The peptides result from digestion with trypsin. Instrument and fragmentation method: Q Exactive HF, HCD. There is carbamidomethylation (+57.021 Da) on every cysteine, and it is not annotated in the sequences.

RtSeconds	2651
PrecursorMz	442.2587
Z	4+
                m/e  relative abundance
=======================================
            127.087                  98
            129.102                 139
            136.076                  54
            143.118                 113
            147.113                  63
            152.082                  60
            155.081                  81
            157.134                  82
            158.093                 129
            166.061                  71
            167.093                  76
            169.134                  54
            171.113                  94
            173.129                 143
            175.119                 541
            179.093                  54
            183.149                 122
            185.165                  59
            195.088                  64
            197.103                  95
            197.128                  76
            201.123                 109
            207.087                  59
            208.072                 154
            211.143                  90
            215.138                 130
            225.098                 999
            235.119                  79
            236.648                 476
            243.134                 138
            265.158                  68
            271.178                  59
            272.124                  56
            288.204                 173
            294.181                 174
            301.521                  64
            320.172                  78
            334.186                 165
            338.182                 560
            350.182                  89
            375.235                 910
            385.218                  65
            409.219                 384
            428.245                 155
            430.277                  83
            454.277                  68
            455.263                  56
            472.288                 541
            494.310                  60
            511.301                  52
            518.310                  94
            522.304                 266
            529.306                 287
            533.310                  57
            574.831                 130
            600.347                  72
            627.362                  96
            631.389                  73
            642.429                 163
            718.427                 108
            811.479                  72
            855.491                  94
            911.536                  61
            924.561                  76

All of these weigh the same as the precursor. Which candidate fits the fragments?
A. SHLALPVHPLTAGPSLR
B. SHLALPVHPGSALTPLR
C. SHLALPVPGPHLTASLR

SHLALPVHPLTAGPSLR, candidate A. Matches among the b and y ions: 17 for A, 10 for B and 8 for C.

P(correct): 0.99
Marked peaks:
127.087	int. GP-CO
155.081	int. GP
158.093	y1-NH3
169.134	int. PV-CO
173.129	int. SL-CO
175.119	y1
183.149	int. LP-CO
197.103	a2
197.128	int. PV
201.123	int. SL
207.087	b2-H2O
211.143	int. LP
215.138	int. LT
225.098	b2
235.119	int. HP
236.648	y4++
265.158	y5++
271.178	y2-NH3
288.204	y2
320.172	b3-H2O
334.186	int. PVH
338.182	b3
375.235	y3
409.219	b4
428.245	b8++
454.277	y4-H2O
455.263	y4-NH3
472.288	y4
494.310	a5
511.301	y5-H2O
522.304	b5
529.306	y5
533.310	b10++
574.831	b11-H2O++
600.347	y6
718.427	b7
855.491	b8
911.536	y9